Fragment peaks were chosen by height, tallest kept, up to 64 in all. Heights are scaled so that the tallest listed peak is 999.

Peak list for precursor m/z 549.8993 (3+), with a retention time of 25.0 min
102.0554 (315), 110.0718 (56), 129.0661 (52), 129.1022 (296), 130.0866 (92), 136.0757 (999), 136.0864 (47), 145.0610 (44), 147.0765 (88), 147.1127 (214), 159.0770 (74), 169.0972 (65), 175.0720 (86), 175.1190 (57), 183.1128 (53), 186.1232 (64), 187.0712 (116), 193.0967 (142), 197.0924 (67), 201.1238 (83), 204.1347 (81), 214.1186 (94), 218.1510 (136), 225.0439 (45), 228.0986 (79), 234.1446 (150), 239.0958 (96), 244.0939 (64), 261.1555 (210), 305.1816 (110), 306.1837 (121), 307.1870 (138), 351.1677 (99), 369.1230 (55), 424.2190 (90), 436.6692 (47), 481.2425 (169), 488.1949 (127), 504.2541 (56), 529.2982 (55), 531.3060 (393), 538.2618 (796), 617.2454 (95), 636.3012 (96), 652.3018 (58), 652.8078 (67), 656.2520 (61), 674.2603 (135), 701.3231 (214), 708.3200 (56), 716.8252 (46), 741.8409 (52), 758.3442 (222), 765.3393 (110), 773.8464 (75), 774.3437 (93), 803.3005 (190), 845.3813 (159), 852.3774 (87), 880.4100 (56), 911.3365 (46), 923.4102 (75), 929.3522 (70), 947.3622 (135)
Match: KDEDEGESGYGGYGGK
Chance of being right: 99%
Lower-ranked matches: -
Modified residues: none
Intensity explained: 61%
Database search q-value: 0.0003
Protein match: Uncharacterized protein (AXG93_1998s1250, A0A176VPV7)
Measured neutral mass: 1646.676 Da
Order not shown by the fragments: K1-D4
Ions assigned:
y1: 147.1127
y2: 204.1347
y3: 261.1555
y4: 424.2190
y5: 481.2425
y6: 538.2618
y7: 701.3231
y7^2: 351.1677
y8: 758.3442
y9: 845.3813
b4: 488.1949
b5: 617.2454
b6: 674.2603
b7: 803.3005
b9: 947.3622
y1-H2O: 129.1022
y1-NH3: 130.0866
y2-H2O: 186.1232
b6-H2O: 656.2520
b8-H2O^2: 436.6692
b9-H2O: 929.3522
int SG: 145.0610
int EG-CO: 159.0770
int EG: 187.0712
Imm-E: 102.0554
Imm-Y: 136.0757

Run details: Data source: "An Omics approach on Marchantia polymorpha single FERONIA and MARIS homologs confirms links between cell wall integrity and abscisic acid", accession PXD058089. Sample: Marchantia polymorpha. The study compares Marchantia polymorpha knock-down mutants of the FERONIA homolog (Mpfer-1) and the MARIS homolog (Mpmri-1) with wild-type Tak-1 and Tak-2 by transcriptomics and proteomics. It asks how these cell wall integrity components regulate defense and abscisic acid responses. Sample conditions: run type: fraction series; material: thallus with rhizoids; pooled conditions: Tak-1, Tak-2, Mpfer-1, Mpmri-1; extract: strong cation exchange fractionation; fraction: SCX fraction 5. Protease used: trypsin. Run on Q Exactive Plus, fragmented with HCD.